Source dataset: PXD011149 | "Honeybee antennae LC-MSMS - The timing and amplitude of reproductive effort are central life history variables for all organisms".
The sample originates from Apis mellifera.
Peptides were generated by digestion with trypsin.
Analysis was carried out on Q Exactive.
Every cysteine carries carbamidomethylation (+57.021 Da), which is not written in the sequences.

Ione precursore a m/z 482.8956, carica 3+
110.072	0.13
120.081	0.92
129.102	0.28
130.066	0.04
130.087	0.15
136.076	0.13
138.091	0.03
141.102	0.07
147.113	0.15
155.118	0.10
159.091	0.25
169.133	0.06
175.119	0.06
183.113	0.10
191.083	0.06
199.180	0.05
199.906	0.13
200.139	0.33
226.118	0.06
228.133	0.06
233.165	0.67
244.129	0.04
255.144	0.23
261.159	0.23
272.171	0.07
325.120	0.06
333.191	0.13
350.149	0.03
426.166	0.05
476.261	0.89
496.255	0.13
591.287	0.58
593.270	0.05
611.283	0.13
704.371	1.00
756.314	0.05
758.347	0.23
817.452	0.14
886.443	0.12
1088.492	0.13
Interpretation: NLMSDKFDYWK (prob. 99%)
Modified residues: none
Monoisotopic mass: 1445.6649 Da
Explained intensity: 40%
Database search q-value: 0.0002
Taxon: Apis mellifera
Ions assigned: {"imm(F)": 120.08, "y1-18": 129.10, "y1-17": 130.09, "imm(Y)": 136.08, "y1": 147.11, "imm(W)": 159.09, "a2": 200.14, "b2": 228.13, "y2": 333.19, "internal FDY": 426.17, "y3": 496.26, "y4-18": 593.27, "y4": 611.28, "y5": 758.35, "y6": 886.44, "y8": 1088.49}